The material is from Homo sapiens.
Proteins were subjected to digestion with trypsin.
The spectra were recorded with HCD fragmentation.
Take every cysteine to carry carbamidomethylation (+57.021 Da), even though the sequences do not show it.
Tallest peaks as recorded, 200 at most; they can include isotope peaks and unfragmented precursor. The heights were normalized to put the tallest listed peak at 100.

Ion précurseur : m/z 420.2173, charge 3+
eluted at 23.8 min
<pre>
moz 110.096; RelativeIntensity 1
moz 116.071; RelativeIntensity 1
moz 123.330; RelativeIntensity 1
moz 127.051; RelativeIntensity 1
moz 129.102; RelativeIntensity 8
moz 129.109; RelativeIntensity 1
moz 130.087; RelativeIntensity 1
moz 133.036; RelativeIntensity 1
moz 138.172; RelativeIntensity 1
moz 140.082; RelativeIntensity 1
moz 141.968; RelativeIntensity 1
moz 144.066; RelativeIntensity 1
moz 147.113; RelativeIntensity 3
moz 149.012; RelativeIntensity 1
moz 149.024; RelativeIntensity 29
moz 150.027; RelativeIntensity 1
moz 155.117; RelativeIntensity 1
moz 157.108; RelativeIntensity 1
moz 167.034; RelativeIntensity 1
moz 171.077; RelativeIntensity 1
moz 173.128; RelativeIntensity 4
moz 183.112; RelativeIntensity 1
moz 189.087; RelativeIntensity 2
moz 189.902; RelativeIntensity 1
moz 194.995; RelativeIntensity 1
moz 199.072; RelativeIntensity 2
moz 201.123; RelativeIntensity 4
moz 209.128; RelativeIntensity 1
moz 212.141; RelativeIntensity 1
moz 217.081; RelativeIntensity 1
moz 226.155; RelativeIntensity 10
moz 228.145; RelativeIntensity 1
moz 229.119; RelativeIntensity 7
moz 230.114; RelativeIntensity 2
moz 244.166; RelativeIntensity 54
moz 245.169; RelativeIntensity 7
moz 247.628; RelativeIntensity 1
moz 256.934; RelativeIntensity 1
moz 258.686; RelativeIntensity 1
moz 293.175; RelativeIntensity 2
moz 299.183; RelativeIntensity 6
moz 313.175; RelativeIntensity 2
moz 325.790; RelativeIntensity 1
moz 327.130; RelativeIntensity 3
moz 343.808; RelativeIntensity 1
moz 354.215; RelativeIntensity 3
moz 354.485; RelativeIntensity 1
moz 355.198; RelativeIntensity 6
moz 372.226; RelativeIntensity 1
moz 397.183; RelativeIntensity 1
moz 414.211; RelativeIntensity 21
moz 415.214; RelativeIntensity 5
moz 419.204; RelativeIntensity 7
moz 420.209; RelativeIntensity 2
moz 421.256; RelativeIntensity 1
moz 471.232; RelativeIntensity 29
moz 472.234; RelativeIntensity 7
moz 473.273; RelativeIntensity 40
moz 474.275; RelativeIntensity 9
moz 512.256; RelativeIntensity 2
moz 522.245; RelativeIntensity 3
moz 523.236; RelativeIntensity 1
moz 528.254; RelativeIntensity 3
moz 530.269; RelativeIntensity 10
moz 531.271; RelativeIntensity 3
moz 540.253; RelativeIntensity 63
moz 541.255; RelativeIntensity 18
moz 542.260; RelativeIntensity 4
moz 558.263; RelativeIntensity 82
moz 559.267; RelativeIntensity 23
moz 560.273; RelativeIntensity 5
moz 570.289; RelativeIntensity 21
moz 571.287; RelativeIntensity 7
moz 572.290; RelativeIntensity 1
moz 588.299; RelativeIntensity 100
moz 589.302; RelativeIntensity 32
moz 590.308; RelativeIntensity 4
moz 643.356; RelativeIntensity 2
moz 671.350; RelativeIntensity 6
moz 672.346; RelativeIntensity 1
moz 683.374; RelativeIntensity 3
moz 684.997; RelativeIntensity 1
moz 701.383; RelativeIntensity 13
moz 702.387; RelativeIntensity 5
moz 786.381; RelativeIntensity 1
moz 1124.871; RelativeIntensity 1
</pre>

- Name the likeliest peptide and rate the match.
  RAADGSLDTQPK 0.99

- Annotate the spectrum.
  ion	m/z
y1-H2O	129.102
y1-NH3	130.087
y1	147.113
internal SL-CO	173.128
internal SL-H2O	183.112
internal DT-CO	189.087
internal DT-H2O	199.072
internal SL	201.123
internal DT	217.081
y2-H2O	226.155
b2	228.145
internal LD	229.119
internal TQ	230.114
y2	244.166
y2 M+1	245.169
b3	299.183
y3-H2O	354.215
y3-NH3	355.198
y3	372.226
b4-NH3	397.183
b4	414.211
b4 M+1	415.214
b5	471.232
b5 M+1	472.234
y4	473.273
y4 M+1	474.275
a6	530.269
a6 M+1	531.271
b6-H2O	540.253
b6-H2O M+1	541.255
b6-H2O M+2	542.260
b6	558.263
b6 M+1	559.267
b6 M+2	560.273
y5-H2O	570.289
y5-H2O M+1	571.287
y5-H2O M+2	572.290
y5	588.299
y5 M+1	589.302
y5 M+2	590.308
a7	643.356
b7	671.350
y6-H2O	683.374
y6	701.383
y6 M+1	702.387
b8	786.381

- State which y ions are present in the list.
  y1, y2, y3, y4, y5 and y6.

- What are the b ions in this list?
  b2, b3, b4, b5, b6, b7 and b8.

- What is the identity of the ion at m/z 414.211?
  The identity of the m/z 414.211 peak is b4: the first 4 residues (RAAD), charge 1+.

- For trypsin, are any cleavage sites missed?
  Yes: after R1 (1 in all).